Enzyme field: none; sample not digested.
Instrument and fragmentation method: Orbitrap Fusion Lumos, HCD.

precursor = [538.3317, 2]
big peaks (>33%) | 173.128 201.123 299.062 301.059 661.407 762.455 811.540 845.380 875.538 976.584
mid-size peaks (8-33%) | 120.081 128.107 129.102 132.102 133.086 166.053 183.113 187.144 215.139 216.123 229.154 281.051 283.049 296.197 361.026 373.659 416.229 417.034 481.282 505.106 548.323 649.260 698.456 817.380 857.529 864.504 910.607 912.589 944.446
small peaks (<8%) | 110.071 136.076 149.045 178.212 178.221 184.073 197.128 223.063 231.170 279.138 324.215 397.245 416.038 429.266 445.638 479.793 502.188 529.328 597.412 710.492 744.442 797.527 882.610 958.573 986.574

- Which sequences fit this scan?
  VTLTIRLLM(+15.99)
Est. probability: 99%

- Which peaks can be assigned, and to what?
  762.455,y6
875.538,y7
173.128,a2
976.584,y8
201.123,b2
661.407,y5
811.540,y7-CH4SO
548.323,y4
166.053,y1
698.456,y6-CH4SO
296.197,b3-H2O
183.113,b2-H2O
215.139,y2-CH4SO
910.607,b8
912.589,y8-CH4SO
857.529,y7-H2O
597.412,y5-CH4SO
958.573,y8-H2O
529.328,prec-H2O++
744.442,y6-H2O
397.245,b4-H2O
279.138,y2
479.793,y8-H2O++
797.527,b7
882.610,a8
429.266,y7-H2O++